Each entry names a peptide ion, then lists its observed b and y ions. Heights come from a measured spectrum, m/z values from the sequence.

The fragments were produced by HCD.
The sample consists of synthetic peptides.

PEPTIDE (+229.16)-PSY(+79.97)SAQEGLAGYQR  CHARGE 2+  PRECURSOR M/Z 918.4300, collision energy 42
175.119=100.00% = y1; 303.178=23.00% = y2; 327.223=5.00% = b1; 414.255=39.99% = b2; 466.241=14.00% = y3; 523.262=41.99% = y4; 594.299=27.00% = y5; 657.285=17.00% = b3
707.383=16.00% = y6; 744.317=30.00% = b4; 764.405=77.98% = y7; 815.354=34.01% = b5; 893.448=13.00% = y8; 943.412=28.00% = b6; 1021.506=11.00% = y9; 1072.455=16.00% = b7
1092.543=16.00% = y10; 1129.476=32.01% = b8; 1179.575=17.00% = y11; 1242.561=7.00% = b9

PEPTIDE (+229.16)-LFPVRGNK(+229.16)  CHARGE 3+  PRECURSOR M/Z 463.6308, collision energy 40
343.254=50.98% = b1; 352.224=2.00% = y4++; 376.276=29.00% = y1; 421.776=4.00% = b5++; 450.287=10.00% = b6++; 490.323=100.00% = b2; 523.819=11.00% = y7++; 547.340=35.01% = y3
587.375=5.00% = b3; 899.566=4.00% = b6; 1046.631=2.00% = y7

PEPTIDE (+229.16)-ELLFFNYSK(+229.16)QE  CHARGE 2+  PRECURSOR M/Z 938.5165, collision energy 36
359.213=100.00% = b1; 472.297=89.99% = b2; 585.381=85.99% = b3; 633.377=18.99% = y3; 720.409=30.00% = y4; 732.449=45.00% = b4; 800.961=10.00% = b9++; 864.990=7.00% = b10++
879.518=21.00% = b5; 883.472=16.00% = y5; 993.561=18.01% = b6; 997.515=20.00% = y6; 1144.584=18.01% = y7; 1156.624=6.00% = b7; 1291.652=12.00% = y8; 1404.736=7.00% = y9

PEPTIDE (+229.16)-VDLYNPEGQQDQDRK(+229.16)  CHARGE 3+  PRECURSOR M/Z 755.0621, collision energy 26
266.692=100.00% = y2++; 324.206=2.00% = y3++; 329.239=20.00% = b1; 376.276=9.00% = y1; 388.235=71.00% = y4++; 444.266=46.00% = b2; 445.748=6.00% = y5++; 509.778=3.00% = y6++
532.377=5.00% = y2; 557.350=12.00% = b3; 573.807=3.00% = y7++; 602.318=62.99% = y8++; 666.839=2.00% = y9++; 715.365=37.99% = y10++; 720.413=15.00% = b4; 772.387=16.00% = y11++
775.462=3.00% = y4; 834.456=31.01% = b5; 853.918=15.00% = y12++; 890.489=1.00% = y5; 910.460=41.99% = y13++; 944.455=3.00% = b14++; 967.974=24.00% = y14++; 1060.551=14.00% = b7
1117.573=2.00% = b8; 1203.628=2.00% = y8; 1245.631=2.00% = b9; 1429.723=2.00% = y10; 1488.717=10.00% = b11; 1731.802=9.00% = b13

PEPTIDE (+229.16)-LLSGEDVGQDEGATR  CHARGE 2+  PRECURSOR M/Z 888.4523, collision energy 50
175.119=79.00% = y1; 276.167=12.00% = y2; 343.254=100.00% = b1; 347.204=5.00% = y3; 404.225=42.99% = y4; 456.338=34.01% = b2; 533.268=43.99% = y5; 543.370=16.00% = b3
600.392=11.00% = b4; 648.295=3.00% = y6; 729.434=12.00% = b5; 833.375=3.00% = y8; 844.461=46.00% = b6; 932.443=7.00% = y9; 943.530=2.00% = b7; 1000.551=2.00% = b8

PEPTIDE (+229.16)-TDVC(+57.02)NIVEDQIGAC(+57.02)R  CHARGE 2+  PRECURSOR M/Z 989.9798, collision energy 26
175.119=7.00% = y1; 331.218=12.00% = b1; 335.150=3.00% = y2; 406.187=2.00% = y3; 446.245=54.00% = b2; 463.208=15.00% = y4; 545.313=18.99% = b3; 576.292=5.00% = y5
704.351=100.00% = y6; 705.344=36.01% = b4; 819.378=33.01% = y7; 932.471=29.00% = b6; 948.420=16.00% = y8; 1031.539=23.00% = b7; 1047.489=23.00% = y9; 1160.573=23.00% = y10
1274.616=10.00% = y11; 1275.609=77.00% = b9; 1403.667=9.00% = b10; 1434.646=15.00% = y12; 1516.751=9.00% = b11; 1533.715=27.00% = y13; 1573.773=4.00% = b12; 1644.810=3.00% = b13
1648.742=7.00% = y14; 1804.841=4.00% = b14